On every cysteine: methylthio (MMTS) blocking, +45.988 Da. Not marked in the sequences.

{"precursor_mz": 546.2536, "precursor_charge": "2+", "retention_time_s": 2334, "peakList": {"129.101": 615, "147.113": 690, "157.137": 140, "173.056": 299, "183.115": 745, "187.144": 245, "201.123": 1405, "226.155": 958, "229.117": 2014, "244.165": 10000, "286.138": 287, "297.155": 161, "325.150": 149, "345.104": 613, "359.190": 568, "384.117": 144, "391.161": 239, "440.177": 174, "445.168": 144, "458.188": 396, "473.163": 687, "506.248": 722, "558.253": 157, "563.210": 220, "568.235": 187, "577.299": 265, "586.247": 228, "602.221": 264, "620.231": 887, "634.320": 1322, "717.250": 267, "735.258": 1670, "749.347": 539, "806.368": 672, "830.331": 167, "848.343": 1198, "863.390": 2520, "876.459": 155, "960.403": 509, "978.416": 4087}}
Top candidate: LN(+0.98)GGDGAFDPK
Reliability: secure, 99%
Other candidates: nothing close
Modifications: deamidation on N2; Elemental formula: C47H70N12O18; Calculated monoisotopic mass: 1090.4931 Da; Mass error: -0.4 ppm; Explained intensity: 82%; Backbone bonds with an ion: 10 of 10; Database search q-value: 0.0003; Precursor neutral mass: 1090.493 Da
What each peak is:
- y1-H2O+, 129.10
- y1+, 147.11
- int(N(+0.98)G), 173.06
- a2+, 201.12
- y2-H2O+, 226.16
- b2+, 229.12
- y2+, 244.17
- b3+, 286.14
- b4-H2O+, 325.15
- int(N(+0.98)GGD), 345.10
- y3+, 359.19
- int(DGAF), 391.16
- b5-H2O+, 440.18
- b5+, 458.19
- a7+, 558.25
- b7-H2O+, 568.24
- y5+, 577.30
- b7+, 586.25
- y6+, 634.32
- y7+, 749.35
- y8+, 806.37
- b9-H2O+, 830.33
- b9+, 848.34
- y9+, 863.39
- y10-H2O+, 960.40
- y10+, 978.42

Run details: Digest: trypsin. What were the spectra measured on? LTQ Orbitrap Elite.